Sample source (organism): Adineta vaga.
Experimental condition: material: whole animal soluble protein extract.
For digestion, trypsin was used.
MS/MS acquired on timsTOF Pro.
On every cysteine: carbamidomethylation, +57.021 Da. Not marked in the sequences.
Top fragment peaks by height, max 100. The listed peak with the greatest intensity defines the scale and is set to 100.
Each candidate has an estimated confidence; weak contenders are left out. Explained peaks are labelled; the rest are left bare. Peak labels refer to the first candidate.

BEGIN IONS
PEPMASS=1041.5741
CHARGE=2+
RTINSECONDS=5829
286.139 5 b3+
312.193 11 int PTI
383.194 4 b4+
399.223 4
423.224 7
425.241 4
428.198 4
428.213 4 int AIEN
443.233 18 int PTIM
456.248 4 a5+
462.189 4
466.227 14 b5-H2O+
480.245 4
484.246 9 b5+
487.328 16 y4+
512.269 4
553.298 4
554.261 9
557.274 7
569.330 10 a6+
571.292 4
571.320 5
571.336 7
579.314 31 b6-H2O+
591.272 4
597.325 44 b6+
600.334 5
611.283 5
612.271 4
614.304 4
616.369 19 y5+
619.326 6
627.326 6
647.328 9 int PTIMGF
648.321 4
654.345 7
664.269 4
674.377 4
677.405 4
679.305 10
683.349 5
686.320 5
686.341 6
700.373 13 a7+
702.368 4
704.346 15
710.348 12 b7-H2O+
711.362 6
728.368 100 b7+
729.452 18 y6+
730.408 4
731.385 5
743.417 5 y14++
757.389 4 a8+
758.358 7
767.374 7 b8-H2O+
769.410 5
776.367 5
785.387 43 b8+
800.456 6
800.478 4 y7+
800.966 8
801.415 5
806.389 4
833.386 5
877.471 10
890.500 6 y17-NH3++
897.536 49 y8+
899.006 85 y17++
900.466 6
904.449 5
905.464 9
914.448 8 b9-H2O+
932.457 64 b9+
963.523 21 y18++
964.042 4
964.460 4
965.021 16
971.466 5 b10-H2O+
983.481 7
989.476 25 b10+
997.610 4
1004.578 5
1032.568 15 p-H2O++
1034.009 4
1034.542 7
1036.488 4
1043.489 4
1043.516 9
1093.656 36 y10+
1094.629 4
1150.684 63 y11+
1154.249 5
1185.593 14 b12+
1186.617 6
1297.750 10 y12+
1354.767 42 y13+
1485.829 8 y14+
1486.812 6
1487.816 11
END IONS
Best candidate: GVEPTIMGFGPVPAIENLLK (confidence 0.50) / GVEPTLMGFGPVPAIENLLK (confidence 0.50)
I/L variants: identical fragment masses.
Neutral mass: 2081.134 Da